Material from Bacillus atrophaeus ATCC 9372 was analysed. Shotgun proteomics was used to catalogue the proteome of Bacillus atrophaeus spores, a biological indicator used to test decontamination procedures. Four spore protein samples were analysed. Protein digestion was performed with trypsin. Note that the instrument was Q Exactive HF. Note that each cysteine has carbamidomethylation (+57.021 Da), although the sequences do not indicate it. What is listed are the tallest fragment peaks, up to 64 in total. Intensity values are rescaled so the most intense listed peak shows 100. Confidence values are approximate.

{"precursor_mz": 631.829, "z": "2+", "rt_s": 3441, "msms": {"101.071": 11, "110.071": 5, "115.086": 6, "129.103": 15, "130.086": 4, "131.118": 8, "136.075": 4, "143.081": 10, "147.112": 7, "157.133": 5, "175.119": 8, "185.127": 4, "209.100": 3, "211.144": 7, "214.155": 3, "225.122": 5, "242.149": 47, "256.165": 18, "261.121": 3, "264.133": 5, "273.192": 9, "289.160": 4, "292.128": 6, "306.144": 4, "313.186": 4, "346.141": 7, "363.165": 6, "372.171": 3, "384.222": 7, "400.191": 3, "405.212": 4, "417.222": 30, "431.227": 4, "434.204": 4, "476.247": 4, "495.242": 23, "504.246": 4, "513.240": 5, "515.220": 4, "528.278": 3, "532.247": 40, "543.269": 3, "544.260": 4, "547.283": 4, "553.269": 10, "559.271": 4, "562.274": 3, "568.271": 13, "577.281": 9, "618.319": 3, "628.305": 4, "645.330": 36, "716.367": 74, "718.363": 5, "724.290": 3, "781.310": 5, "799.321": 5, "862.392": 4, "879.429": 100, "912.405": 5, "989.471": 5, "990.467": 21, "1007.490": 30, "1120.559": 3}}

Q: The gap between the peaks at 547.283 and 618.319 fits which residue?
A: The difference is 71.036, which corresponds to alanine (A), residue mass 71.037.

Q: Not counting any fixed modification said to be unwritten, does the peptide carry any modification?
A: No modifications to list.

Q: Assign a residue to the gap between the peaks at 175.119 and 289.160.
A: The gap comes to 114.041. The residue that fits is asparagine (N), residue mass 114.043.

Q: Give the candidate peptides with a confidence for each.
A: AAIQYAIDQNR (very high, 99%)

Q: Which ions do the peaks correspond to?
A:
y1 175.119
y2 289.160
y3 417.222
y4 532.247
y5 645.330
y6 716.367
y7 879.429
y8 1007.490
y8++ 504.246
y9 1120.559
b2 143.081
b3 256.165
b4 384.222
b5 547.283
b6 618.319
y3-NH3 400.191
y4-NH3 515.220
y5-NH3 628.305
y7-NH3 862.392
y8-H2O 989.471
y8-NH3 990.467
y8-H2O++ 495.242
a2 115.086
int(AI-CO) 157.133
int(AI) 185.127
int(IQ-CO) 214.155
int(IQ) 242.149
int(QY-CO) 264.133
int(QY) 292.128
int(AIQ) 313.186
int(QYA) 363.165
int(IQY) 405.212
int(AIQY) 476.247
imm. Q 101.071
imm. Y 136.075

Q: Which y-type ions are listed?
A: y1, y2, y3, y4, y5, y6, y7, y8 and y9.

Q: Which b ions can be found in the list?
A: b2, b3, b4, b5 and b6.

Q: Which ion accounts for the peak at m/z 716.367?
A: The annotation at m/z 716.367 is y6, which stands for the last 6 residues (AIDQNR), charge 1+.

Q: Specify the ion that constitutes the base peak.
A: Identity of m/z 879.429: y7 - the last 7 residues (YAIDQNR), charge 1+.